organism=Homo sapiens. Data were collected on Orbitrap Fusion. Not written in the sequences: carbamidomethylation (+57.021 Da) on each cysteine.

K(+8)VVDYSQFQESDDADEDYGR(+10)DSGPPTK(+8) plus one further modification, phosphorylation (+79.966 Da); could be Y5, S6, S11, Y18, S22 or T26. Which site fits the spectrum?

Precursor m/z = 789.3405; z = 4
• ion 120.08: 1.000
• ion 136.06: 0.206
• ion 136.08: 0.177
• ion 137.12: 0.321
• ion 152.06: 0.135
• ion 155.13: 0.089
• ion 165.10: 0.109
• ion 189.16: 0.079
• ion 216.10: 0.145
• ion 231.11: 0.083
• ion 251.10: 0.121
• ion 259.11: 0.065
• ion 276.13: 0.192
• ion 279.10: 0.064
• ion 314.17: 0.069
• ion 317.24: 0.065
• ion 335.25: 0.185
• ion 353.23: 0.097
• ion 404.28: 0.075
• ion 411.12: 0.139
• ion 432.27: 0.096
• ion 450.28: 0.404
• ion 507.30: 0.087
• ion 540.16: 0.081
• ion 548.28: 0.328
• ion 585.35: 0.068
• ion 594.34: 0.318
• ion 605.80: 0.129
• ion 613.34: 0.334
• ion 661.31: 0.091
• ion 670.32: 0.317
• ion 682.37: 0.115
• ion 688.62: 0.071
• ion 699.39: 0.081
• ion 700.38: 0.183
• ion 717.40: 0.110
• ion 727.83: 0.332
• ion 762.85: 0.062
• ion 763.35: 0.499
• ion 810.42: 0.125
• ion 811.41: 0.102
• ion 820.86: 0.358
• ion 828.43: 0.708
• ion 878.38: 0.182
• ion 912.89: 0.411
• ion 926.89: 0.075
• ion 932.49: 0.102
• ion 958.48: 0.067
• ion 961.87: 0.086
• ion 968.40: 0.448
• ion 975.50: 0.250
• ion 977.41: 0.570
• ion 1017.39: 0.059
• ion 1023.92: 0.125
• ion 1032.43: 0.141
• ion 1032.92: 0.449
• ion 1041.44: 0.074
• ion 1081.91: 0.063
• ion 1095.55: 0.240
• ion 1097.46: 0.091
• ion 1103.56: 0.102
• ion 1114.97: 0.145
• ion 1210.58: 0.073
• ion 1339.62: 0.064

The modification is placed on S11, which gives K(+8)VVDYSQFQES(ph)DDADEDYGR(+10)DSGPPTK(+8). Evidence: b6+ at 700.38, b7+ at 828.43 and b8+ at 975.50. Fits S11. Does not fit S6. b5+ at 613.34, b7+ at 828.43 and b8+ at 975.50 will fit S11 but will not fit Y5. There is a fit between y13++ at 727.83, y14++ at 763.35 and y15++ at 820.86 and S11, and none between y13++ at 727.83, y14++ at 763.35 and y15++ at 820.86 and Y18.

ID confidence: 99%
Fragment matches: 136.08 = immonium Y | 137.12 = y1-H2O+ | 155.13 = y1+ | 216.10 = SQ internal | 251.10 = YS internal | 276.13 = QF internal | 279.10 = DY internal | 314.17 = VVD internal | 317.24 = b3-H2O+ | 335.25 = b3+ | 353.23 = y3+ | 432.27 = b4-H2O+ | 450.28 = b4+ | 507.30 = y5+ | 548.28 = y10++ | 585.35 = a5+ | 594.34 = y6+ | 605.80 = y11++ | 613.34 = b5+ | 661.31 = y12-H2O++ | 670.32 = y12++ | 682.37 = b6-H2O+ | 700.38 = b6+ | 727.83 = y13++ | 763.35 = y14++ | 810.42 = b7-H2O+ | 811.41 = b7-NH3+ | 820.86 = y15++ | 828.43 = b7+ | 878.38 = y16++ | 912.89 = y17-H3PO4++ | 932.49 = y9+ | 958.48 = b8-NH3+ | 961.87 = y17++ | 975.50 = b8+ | 977.41 = y18-H3PO4++ | 1017.39 = y18-H2O++ | 1041.44 = y19-H3PO4++ | 1081.91 = y19-NH3++ | 1095.55 = y10+ | 1103.56 = b9+ | 1114.97 = y20-H3PO4++ | 1210.58 = y11+ | 1339.62 = y12+